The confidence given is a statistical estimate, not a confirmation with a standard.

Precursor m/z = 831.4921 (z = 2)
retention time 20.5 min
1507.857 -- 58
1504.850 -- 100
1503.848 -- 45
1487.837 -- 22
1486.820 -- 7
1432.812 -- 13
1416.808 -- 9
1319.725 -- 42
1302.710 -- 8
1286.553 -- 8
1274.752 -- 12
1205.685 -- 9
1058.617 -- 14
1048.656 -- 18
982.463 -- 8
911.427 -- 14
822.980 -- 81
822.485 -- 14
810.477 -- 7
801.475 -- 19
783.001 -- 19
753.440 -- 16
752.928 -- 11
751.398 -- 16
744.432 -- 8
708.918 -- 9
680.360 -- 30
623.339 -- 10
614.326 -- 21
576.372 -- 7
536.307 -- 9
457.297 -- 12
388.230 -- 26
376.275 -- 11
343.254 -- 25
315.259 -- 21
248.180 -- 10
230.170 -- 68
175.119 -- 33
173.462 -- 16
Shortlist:
1) (tmt)-INFSK(tmt)PEAAAR (prob. 99%)
Modified residues: a TMT 6/10/11-plex tag on the N-terminus and a TMT 6/10/11-plex tag on K5; Intensity explained: 48%; Cleavages seen: 7 of 10; Protein: Calcipressin-3 (RCAN3, Q9UKA8); Measured neutral mass: 1660.970 Da
Assignments:
* 175.12 = y_1
* 230.17 = intact tag
* 315.26 = a_1
* 343.25 = b_1
* 388.23 = y_4
* 457.30 = b_2
* 576.37 = a_3
* 614.33 = y_6
* 708.92 = b_9^2
* 744.43 = b_10^2
* 822.49 = p-18^2
* 822.98 = p-17^2
* 1048.66 = b_5
* 1058.62 = y_8
* 1205.69 = y_9
* 1274.75 = b_7
* 1302.71 = y_10-17
* 1319.73 = y_10

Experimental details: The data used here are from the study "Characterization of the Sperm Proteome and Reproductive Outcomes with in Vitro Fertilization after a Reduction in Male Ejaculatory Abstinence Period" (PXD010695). Species of origin: Homo sapiens. The sample: material: sperm from semen; clinical group: normal. Digested with trypsin. These are HCD spectra acquired on Orbitrap Fusion.